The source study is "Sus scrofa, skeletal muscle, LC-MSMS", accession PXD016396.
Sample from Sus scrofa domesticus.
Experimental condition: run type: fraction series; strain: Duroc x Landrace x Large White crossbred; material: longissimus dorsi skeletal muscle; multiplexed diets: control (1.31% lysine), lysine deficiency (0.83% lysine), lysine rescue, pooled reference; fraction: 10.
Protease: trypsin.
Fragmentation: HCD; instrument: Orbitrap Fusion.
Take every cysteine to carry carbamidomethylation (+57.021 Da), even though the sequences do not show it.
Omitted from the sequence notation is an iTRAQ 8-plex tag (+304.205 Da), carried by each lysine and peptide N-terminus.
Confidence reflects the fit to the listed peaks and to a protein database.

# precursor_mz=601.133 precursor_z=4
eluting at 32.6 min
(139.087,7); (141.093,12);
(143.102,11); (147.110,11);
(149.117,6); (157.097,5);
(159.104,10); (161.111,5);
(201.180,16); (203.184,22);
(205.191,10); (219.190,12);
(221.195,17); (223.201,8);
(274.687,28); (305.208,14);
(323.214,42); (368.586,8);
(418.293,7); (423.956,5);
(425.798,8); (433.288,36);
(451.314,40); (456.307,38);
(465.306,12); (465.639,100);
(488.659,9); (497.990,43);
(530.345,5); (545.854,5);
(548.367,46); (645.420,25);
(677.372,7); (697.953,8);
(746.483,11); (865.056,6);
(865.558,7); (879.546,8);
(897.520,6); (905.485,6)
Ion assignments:
451.314,y1 +K
548.367,y2 +P
274.687,y2^2+
645.420,y3 +P
323.214,y3^2+
418.293,b1 +L
425.798,b2^2+ +K
368.586,b4^3+ +PR
433.288,b6^3+ +PP
697.953,b7^2+ +P
465.639,b7^3+
746.483,b8^2+ +P
497.990,b8^3+
530.345,b9^3+ +P
Best hit: LKPRPPPPPPAPPK
Conf.: 99%
Modified residues: only the fixed ones | Matched intensity: 60% | Source protein: Titin (A0A480SN35) | Species: Sus scrofa | Neutral mass: 2400.503 Da